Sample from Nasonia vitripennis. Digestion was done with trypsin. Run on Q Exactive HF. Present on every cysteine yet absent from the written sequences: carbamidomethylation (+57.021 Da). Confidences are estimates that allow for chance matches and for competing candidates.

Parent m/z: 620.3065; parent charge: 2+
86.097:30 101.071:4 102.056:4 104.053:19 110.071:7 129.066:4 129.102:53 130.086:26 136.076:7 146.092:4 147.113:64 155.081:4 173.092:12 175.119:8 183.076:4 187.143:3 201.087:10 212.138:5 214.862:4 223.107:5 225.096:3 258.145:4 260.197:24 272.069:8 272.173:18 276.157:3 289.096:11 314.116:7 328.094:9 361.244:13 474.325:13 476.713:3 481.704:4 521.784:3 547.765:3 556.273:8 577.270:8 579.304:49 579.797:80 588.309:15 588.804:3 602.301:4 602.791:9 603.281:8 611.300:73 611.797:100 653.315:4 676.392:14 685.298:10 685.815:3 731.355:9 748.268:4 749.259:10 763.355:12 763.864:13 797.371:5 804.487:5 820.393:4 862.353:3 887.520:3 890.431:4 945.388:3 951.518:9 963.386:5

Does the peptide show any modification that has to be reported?
Yes, it is modified: oxidation on M3.

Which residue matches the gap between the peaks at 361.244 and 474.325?
It works out to 113.081, which fits leucine or isoleucine (L/I) (residue mass 113.084).

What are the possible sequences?
QCM(+15.99)KSDITIK
Probability: 99%

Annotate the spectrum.
86.097 immonium L/I, 101.071 a1, 104.053 immonium M, 129.102 y1-H2O, 130.086 y1-NH3, 147.113 y1, 260.197 y2, 272.069 b2-NH3, 289.096 b2, 361.244 y3, 474.325 y4, 481.704 b8-H2O(2+), 547.765 y9-NH3(2+), 556.273 y9(2+), 588.309 precursor-CH4SO(2+), 611.300 precursor-H2O(2+), 611.797 precursor-NH3(2+), 676.392 y6, 748.268 b6-H2O, 749.259 b6-NH3, 804.487 y7, 862.353 b7-NH3, 887.520 y8-CH4SO, 951.518 y8, 963.386 b8-NH3

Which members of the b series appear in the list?
b2.

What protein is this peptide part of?
Kazal-like domain-containing protein (A0A7M7QMC3), residues 427 to 436; number of other genes with the same peptide: 3.

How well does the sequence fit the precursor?
With a calculated m/z of 620.3072, the error comes to -1.2 ppm.